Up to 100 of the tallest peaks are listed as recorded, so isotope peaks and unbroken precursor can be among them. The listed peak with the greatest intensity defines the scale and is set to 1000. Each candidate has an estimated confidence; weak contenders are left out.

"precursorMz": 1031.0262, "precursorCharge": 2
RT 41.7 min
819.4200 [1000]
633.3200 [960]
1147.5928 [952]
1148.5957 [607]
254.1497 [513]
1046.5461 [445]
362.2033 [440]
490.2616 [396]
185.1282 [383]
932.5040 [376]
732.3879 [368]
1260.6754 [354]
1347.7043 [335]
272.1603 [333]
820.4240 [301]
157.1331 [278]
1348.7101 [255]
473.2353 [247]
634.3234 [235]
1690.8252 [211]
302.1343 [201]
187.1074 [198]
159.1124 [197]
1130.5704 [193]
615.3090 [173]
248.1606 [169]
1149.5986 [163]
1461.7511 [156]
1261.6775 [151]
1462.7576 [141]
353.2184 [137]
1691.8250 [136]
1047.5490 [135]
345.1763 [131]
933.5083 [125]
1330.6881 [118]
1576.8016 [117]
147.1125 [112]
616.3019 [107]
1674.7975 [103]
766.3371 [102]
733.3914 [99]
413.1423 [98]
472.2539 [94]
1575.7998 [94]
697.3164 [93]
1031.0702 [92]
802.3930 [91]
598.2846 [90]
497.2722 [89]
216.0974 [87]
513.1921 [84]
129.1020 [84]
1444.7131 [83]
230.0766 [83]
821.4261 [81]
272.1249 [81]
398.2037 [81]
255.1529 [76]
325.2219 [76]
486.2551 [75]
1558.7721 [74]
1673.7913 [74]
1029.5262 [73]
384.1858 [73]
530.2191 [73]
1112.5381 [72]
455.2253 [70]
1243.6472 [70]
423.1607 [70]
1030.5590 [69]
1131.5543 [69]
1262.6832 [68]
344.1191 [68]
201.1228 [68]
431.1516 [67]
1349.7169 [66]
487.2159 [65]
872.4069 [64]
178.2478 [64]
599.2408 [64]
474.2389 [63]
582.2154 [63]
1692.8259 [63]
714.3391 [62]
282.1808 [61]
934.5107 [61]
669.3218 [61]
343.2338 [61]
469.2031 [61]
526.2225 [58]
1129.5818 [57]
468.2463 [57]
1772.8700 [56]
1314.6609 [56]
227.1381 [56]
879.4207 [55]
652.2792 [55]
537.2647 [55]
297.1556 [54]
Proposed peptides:
#1 ALSVDNNSITNLTVEQNTK	firm
Mods: none | Calculated mass: 2060.0386 Da | Intensity explained: 74% | Bond coverage: 15 of 18 | Neutral mass: 2060.038 Da
Ions assigned:
147.1125 y_1
248.1606 y_2
362.2033 y_3
490.2616 y_4
819.4200 y_7
932.5040 y_8
1046.5461 y_9
1147.5928 y_10
1260.6754 y_11
1347.7043 y_12
1461.7511 y_13
1575.7998 y_14
1690.8252 y_15
185.1282 b_2
272.1603 b_3
486.2551 b_5
714.3391 b_7
129.1020 y_1-H2O
345.1763 y_3-NH3
472.2539 y_4-H2O
473.2353 y_4-NH3
802.3930 y_7-NH3
1129.5818 y_10-H2O
1130.5704 y_10-NH3
1243.6472 y_11-NH3
1330.6881 y_12-NH3
1444.7131 y_13-NH3
1558.7721 y_14-NH3
1673.7913 y_15-NH3
1772.8700 y_16-NH3
254.1497 b_3-H2O
353.2184 b_4-H2O
468.2463 b_5-H2O
697.3164 b_7-NH3
157.1331 a_2
159.1124 int SV-CO
187.1074 int SV
201.1228 int LS
216.0974 int TN
230.0766 int DN
302.1343 int SVD
344.1191 int DNN
431.1516 int DNNS
255.1529 b_3-H2O isotope
474.2389 y_4-NH3 isotope
820.4240 y_7 isotope
821.4261 y_7 2nd isotope
933.5083 y_8 isotope
934.5107 y_8 2nd isotope
1047.5490 y_9 isotope
1148.5957 y_10 isotope
1149.5986 y_10 2nd isotope
1261.6775 y_11 isotope
1262.6832 y_11 2nd isotope
1348.7101 y_12 isotope
1349.7169 y_12 2nd isotope
1462.7576 y_13 isotope
1576.8016 y_14 isotope
1674.7975 y_15-NH3 isotope
1691.8250 y_15 isotope
1692.8259 y_15 2nd isotope

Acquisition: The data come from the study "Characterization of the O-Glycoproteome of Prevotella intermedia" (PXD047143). Source organism: Prevotella intermedia ATCC 25611 = DSM 20706. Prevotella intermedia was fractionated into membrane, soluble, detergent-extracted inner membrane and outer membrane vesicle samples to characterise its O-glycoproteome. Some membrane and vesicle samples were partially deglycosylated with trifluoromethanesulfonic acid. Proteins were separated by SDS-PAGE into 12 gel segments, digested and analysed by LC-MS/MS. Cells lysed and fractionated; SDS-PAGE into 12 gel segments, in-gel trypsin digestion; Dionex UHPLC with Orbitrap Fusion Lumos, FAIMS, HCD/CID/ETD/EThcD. Experimental condition: strain: ATCC 25611. Protease used: trypsin. Note that the instrument was Orbitrap Fusion Lumos.